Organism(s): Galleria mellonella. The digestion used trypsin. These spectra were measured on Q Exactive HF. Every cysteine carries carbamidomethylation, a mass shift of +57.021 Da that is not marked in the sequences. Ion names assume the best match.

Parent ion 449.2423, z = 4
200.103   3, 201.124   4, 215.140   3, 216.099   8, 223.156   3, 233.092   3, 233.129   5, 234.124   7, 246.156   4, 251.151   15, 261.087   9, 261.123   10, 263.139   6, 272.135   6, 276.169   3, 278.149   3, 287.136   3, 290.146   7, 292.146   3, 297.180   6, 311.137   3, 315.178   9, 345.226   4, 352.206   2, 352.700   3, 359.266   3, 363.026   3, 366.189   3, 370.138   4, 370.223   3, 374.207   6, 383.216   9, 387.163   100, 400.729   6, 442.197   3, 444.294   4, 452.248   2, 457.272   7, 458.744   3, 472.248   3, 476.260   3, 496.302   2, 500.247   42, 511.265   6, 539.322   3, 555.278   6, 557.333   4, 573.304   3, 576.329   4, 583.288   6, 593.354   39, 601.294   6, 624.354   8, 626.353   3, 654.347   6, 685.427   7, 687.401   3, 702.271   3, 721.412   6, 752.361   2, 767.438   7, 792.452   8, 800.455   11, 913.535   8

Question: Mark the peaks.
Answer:
a2 223.156
y2 246.156
b2 251.151
internal SQA 287.136
y5++ 297.180
y6-NH3++ 352.700
y3-NH3 366.189
internal PYL 374.207
y3 383.216
y8-NH3++ 452.248
internal QPIH 476.260
y4 496.302
b4 511.265
y5-NH3 576.329
y5 593.354
b5 624.354
y6 721.412
internal PYLYSQ 752.361
y7 792.452

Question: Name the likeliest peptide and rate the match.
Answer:
1. IHPYLYSQAQPIHAR: 99%

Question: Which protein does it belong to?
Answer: Leukotriene A-4 hydrolase-like (LOC113521756, A0A6J1X1Z8), residues 154 to 168.

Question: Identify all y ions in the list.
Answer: y2, y3, y4, y5, y6 and y7.

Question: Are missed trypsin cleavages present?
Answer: Zero.